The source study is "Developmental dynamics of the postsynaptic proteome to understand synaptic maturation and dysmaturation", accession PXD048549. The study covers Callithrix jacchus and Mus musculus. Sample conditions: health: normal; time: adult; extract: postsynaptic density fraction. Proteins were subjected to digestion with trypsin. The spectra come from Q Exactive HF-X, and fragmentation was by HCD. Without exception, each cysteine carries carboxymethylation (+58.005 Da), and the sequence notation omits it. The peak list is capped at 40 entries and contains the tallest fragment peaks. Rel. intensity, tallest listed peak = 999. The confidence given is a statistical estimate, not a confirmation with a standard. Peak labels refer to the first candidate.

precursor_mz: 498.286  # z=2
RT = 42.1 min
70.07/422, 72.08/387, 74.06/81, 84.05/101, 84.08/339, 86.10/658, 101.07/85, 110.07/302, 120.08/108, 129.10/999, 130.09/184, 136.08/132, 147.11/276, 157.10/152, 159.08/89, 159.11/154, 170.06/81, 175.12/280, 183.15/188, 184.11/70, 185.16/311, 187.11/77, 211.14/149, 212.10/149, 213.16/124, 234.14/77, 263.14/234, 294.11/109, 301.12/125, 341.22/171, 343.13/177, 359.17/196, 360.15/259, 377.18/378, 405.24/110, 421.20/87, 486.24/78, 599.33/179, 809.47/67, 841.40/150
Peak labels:
* 70.07 = imm. P
* 72.08 = imm. V
* 86.10 = imm. L/I
* 110.07 = imm. H
* 159.11 = a2
* 175.12 = y1
* 187.11 = b2
* 405.24 = y7^2+
* 486.24 = y4
* 599.33 = y5
* 809.47 = y7
Call: SVPIISHSR, 98%
Theoretical neutral mass: 994.5560 Da; Share of listed intensity explained: 33%; Bond coverage: 4 of 8; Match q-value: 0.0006; Neutral mass: 994.557 Da